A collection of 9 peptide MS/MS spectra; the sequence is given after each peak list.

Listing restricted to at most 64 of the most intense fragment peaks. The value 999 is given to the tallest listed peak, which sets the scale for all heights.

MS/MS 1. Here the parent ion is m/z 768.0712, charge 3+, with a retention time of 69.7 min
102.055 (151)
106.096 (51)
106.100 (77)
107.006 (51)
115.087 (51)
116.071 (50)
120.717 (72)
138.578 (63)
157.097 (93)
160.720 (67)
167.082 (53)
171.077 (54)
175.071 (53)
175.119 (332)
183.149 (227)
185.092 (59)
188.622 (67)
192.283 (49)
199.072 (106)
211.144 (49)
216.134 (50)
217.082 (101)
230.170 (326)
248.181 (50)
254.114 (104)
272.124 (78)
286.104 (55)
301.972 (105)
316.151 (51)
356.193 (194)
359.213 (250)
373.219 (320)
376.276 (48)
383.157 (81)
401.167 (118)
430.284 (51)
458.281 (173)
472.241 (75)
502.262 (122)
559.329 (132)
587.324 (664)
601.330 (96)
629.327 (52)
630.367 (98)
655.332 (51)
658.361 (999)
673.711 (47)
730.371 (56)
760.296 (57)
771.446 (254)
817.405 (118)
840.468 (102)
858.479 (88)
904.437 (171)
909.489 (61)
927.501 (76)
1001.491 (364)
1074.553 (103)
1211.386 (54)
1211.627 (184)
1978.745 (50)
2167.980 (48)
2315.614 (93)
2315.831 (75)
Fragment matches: 175.119 y1 +R | 373.219 y3 +PT | 502.262 y4 +E | 601.330 y5 +V | 730.371 y6 +E | 817.405 y7 +S | 904.437 y8 +S | 359.213 b1 +[TMT6plex]-E | 458.281 b2 +V | 587.324 b3 +E | 658.361 b4 +A | 771.446 b5 +I | 858.479 b6 +S | 1074.553 b8 +SE | 356.193 y3-NH3 | 840.468 b6-H2O | 927.501 b7-H2O | 430.284 a2 | 559.329 a3 | 630.367 a4 | 175.071 internal SS | 183.149 internal PL-CO | 199.072 internal SE-H2O | 211.144 internal PL | 217.082 internal SE | 316.151 internal SEV | 401.167 internal SSEP | 102.055 imm. E | 230.170 whole tag
Plausible peptides:
* [TMT6plex]-EVEAISSEPLLSSEVEPTR as its M+1 isotope, 99%

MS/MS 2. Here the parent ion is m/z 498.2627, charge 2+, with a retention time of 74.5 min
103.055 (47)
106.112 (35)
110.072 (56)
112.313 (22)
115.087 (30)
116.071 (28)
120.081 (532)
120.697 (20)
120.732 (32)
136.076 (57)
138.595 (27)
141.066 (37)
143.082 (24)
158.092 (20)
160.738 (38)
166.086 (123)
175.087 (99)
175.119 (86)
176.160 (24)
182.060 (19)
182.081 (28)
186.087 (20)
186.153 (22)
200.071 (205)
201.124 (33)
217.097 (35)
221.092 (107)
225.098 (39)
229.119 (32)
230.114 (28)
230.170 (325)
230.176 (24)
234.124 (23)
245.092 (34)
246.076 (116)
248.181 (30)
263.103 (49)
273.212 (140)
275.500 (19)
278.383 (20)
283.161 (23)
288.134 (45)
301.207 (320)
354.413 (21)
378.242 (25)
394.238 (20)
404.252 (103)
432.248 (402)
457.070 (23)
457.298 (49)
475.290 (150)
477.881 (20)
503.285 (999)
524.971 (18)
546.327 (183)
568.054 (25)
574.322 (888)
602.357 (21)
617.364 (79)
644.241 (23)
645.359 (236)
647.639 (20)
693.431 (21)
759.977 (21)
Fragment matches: 166.086 y1 +F | 301.207 b1 +[TMT6plex]-A | 432.248 b2 +M | 503.285 b3 +A | 574.322 b4 +A | 645.359 b5 +A | 263.103 y2-NH3 | 273.212 a1 | 404.252 a2 | 475.290 a3 | 546.327 a4 | 617.364 a5 | 115.087 internal AA-CO | 143.082 internal AA | 158.092 internal AN-CO | 186.087 internal AN | 120.081 imm. F | 230.170 whole tag
Plausible peptides:
* [TMT6plex]-AMAAAANF, 95%

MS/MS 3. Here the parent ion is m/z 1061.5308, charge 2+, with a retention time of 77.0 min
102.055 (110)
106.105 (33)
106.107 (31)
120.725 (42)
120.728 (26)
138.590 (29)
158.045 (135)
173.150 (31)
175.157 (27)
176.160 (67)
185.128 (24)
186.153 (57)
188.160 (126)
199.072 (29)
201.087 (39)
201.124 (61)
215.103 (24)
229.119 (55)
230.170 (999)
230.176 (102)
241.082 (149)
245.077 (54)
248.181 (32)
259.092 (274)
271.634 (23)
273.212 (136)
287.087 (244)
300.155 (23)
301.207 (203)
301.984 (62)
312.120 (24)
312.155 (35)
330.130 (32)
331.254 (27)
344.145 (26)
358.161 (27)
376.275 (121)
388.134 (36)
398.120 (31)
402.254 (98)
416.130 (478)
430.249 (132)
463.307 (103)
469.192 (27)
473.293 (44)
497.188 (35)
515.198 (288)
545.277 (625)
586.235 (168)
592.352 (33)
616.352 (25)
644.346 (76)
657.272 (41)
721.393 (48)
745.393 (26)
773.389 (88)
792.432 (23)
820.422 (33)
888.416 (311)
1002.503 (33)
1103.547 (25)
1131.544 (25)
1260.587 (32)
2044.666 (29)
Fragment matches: 376.275 y1 +K[TMT6plex] | 463.307 y2 +S | 592.352 y3 +E | 721.393 y4 +E | 792.432 y5 +A | 301.207 b1 +[TMT6plex]-A | 430.249 b2 +E | 545.277 b3 +D | 644.346 b4 +V | 773.389 b5 +E | 888.416 b6 +D | 1103.547 y8-H2O | 273.212 a1 | 402.254 a2 | 616.352 a4 | 745.393 a5 | 312.120 internal EEA-H2O | 330.130 internal EEA | 344.145 internal EDV | 358.161 internal EDI | 102.055 imm. E | 230.170 whole tag
Plausible peptides:
* [TMT6plex]-AEDVEDIEEAAEESK[TMT6plex], 99%

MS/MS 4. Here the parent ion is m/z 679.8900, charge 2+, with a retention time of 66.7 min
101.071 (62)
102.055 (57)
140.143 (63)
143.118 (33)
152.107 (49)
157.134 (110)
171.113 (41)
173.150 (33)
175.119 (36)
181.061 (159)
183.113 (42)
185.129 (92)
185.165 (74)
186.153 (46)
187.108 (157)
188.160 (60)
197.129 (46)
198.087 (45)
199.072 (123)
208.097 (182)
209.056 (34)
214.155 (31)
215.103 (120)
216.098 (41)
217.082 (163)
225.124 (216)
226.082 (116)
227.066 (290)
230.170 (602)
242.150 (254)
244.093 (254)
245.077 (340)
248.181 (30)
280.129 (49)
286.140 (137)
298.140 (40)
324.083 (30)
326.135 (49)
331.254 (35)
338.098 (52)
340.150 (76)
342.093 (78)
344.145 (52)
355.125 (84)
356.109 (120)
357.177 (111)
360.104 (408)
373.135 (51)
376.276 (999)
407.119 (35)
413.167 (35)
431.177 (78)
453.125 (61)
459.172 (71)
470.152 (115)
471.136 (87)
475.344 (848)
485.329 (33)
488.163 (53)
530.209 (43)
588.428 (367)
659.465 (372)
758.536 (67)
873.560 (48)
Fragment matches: 376.276 y1 +K[TMT6plex] | 475.344 y2 +V | 588.428 y3 +I | 659.465 y4 +A | 758.536 y5 +V | 873.560 y6 +D | 242.150 b2 +LQ | 357.177 b3 +D | 225.124 b2-NH3 | 340.150 b3-NH3 | 214.155 a2 | 286.140 internal DVA | 326.135 internal EDV-H2O | 342.093 internal DED-H2O | 344.145 internal EDV | 355.125 internal QDE-H2O | 360.104 internal DED | 373.135 internal QDE | 459.172 internal DEDV | 488.163 internal QDED | 101.071 imm. Q | 102.055 imm. E | 230.170 whole tag
Plausible peptides:
* LQDEDVAIVK[TMT6plex], 99%

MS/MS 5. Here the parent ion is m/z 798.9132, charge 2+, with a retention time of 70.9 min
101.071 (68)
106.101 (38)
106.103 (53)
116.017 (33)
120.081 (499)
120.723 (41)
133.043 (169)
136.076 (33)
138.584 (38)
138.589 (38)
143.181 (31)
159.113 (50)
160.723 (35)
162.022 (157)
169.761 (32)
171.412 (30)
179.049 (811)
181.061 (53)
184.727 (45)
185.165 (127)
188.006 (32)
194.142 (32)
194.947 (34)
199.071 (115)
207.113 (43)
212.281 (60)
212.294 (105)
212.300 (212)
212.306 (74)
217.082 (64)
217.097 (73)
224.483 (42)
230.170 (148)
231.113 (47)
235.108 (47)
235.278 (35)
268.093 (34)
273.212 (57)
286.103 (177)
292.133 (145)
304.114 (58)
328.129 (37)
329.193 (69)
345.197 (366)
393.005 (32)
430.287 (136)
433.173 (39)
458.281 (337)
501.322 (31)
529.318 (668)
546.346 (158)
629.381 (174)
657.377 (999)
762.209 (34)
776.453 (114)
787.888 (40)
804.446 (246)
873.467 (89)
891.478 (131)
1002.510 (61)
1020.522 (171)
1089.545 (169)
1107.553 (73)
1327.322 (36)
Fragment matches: 179.049 y1 +C[Carbamidomethyl] | 292.133 y2 +I | 345.197 b1 +[TMT6plex]-D | 458.281 b2 +L | 529.318 b3 +A | 657.377 b4 +Q | 804.446 b5 +F | 891.478 b6 +S | 1020.522 b7 +E | 1107.553 b8 +S | 873.467 b6-H2O | 1002.510 b7-H2O | 1089.545 b8-H2O | 430.287 a2 | 501.322 a3 | 629.381 a4 | 776.453 a5 | 199.071 internal SE-H2O | 207.113 internal FS-CO | 217.082 internal SE | 217.097 internal FS-H2O | 235.108 internal FS | 286.103 internal SES-H2O | 304.114 internal SES | 101.071 imm. Q | 120.081 imm. F | 133.043 imm. C(cam) | 230.170 whole tag
Plausible peptides:
* [TMT6plex]-DLAQFSESVVIC[Carbamidomethyl], 99%

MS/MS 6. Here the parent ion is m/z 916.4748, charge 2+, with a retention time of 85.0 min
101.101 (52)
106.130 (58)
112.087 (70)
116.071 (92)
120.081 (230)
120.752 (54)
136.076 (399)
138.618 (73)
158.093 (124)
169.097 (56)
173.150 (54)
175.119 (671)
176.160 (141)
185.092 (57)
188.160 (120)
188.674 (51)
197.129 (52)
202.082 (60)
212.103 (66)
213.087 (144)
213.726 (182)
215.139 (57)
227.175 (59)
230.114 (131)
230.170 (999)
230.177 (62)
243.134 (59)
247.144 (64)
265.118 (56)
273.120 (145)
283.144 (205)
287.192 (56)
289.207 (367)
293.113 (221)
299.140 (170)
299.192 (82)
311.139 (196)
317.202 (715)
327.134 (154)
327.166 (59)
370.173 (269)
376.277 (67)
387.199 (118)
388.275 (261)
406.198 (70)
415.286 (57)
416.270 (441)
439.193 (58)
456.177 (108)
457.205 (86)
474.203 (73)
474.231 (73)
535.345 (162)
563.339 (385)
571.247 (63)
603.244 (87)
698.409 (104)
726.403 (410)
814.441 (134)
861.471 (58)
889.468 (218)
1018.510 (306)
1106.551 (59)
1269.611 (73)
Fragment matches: 175.119 y1 +R | 387.199 y3 +PD | 474.231 y4 +S | 814.441 y7 +ILN | 1106.551 y9 +YE | 1269.611 y10 +Y | 317.202 b1 +[TMT6plex]-S | 416.270 b2 +V | 563.339 b3 +F | 726.403 b4 +Y | 889.468 b5 +Y | 1018.510 b6 +E | 158.093 y1-NH3 | 273.120 y2-NH3 | 370.173 y3-NH3 | 457.205 y4-NH3 | 571.247 y5-NH3 | 289.207 a1 | 388.275 a2 | 535.345 a3 | 698.409 a4 | 861.471 a5 | 185.092 internal SP | 202.082 internal NS | 213.087 internal PD | 215.139 internal EI-CO | 227.175 internal IL | 243.134 internal EI | 247.144 internal VF | 265.118 internal YE-CO | 283.144 internal FY-CO | 293.113 internal YE | 299.140 internal YY-CO | 311.139 internal FY | 327.134 internal YY | 406.198 internal YEI | 456.177 internal YYE | 474.203 internal FYY | 603.244 internal FYYE | 112.087 imm. R-NH3 | 120.081 imm. F | 136.076 imm. Y | 230.170 whole tag
Plausible peptides:
* [TMT6plex]-SVFYYEILNSPDR, 99%

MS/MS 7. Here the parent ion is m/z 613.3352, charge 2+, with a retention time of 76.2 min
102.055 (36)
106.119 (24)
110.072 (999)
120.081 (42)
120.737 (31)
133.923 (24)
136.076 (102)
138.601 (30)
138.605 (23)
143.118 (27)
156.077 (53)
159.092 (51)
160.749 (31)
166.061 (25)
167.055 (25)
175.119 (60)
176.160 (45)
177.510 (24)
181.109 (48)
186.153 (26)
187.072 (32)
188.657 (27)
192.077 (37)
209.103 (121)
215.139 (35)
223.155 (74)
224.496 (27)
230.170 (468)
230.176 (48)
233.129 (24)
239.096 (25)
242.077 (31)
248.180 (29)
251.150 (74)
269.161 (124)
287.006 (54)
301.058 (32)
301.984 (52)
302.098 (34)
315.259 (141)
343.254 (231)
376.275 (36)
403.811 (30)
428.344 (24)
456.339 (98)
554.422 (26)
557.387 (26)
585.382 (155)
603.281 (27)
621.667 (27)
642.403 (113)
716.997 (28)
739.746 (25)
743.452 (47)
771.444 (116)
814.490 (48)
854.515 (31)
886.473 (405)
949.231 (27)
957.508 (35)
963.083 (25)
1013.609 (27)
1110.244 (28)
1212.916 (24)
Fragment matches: 269.161 y2 +HL | 343.254 b1 +[TMT6plex]-L | 456.339 b2 +L | 585.382 b3 +E | 642.403 b4 +G | 771.444 b5 +E | 886.473 b6 +D | 957.508 b7 +A | 251.150 y2-H2O | 315.259 a1 | 428.344 a2 | 557.387 a3 | 743.452 a5 | 181.109 internal AH-CO | 187.072 internal EG | 209.103 internal AH | 302.098 internal GED | 102.055 imm. E | 110.072 imm. H | 230.170 whole tag
Plausible peptides:
* [TMT6plex]-LLEGEDAHL, 99%

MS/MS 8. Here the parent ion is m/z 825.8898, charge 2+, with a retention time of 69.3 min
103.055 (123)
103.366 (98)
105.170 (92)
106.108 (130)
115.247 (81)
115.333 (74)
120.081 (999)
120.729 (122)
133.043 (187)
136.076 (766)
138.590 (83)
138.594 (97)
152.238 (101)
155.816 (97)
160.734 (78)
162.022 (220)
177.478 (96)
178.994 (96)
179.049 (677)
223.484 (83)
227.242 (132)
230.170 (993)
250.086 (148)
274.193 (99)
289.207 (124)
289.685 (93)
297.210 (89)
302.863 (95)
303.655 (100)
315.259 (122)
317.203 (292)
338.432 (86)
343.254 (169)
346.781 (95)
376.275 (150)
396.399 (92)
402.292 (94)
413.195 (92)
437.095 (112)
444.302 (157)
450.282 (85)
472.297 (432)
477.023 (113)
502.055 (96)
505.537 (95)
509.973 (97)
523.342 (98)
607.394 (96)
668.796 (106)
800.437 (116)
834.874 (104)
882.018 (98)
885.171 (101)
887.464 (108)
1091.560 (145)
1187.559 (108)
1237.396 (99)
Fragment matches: 179.049 y1 +C[Carbamidomethyl] | 250.086 y2 +A | 343.254 b1 +[TMT6plex]-I | 472.297 b2 +E | 800.437 b6 | 887.464 b7 +S | 1091.560 b9 +FG | 315.259 a1 | 444.302 a2 | 120.081 imm. F | 133.043 imm. C(cam) | 136.076 imm. Y | 230.170 whole tag
Plausible peptides:
* [TMT6plex]-IEPSGSSFGYFAC[Carbamidomethyl], 99%

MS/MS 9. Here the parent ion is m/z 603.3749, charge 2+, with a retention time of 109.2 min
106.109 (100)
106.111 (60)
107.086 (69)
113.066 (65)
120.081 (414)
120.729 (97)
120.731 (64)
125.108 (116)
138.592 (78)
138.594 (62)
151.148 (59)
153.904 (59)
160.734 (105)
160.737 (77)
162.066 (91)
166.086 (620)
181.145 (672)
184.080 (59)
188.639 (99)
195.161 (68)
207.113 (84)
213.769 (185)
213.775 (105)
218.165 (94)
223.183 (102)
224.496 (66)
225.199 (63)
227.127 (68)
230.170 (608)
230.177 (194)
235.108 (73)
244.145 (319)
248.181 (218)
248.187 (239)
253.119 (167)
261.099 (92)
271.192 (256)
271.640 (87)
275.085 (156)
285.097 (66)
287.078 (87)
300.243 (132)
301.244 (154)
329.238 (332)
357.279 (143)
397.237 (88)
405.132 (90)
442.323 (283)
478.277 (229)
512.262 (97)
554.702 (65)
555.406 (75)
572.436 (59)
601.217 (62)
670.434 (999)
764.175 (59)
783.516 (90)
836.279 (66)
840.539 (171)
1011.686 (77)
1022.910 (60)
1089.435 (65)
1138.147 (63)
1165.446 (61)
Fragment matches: 166.086 y1 +F | 253.119 y2 +S | 329.238 b1 +[TMT6plex]-V | 442.323 b2 +L | 555.406 b3 +L | 670.434 b4 +D | 783.516 b5 +L | 840.539 b6 +G | 235.108 y2-H2O | 301.244 a1 | 120.081 imm. F | 230.170 whole tag
Plausible peptides:
* [TMT6plex]-VLLDLGISF, 90%

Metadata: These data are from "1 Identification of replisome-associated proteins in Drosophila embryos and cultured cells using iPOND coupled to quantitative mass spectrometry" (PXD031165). The material is from Drosophila melanogaster. The sample: material: whole embryos; time: 3-5 h after egg laying (post-MZT); extract: iPOND streptavidin pull-down of EdU-labelled nascent chromatin; multiplexed conditions: EdU pulse and thymidine chase replicates. Digestion was done with trypsin. Fragmentation = HCD.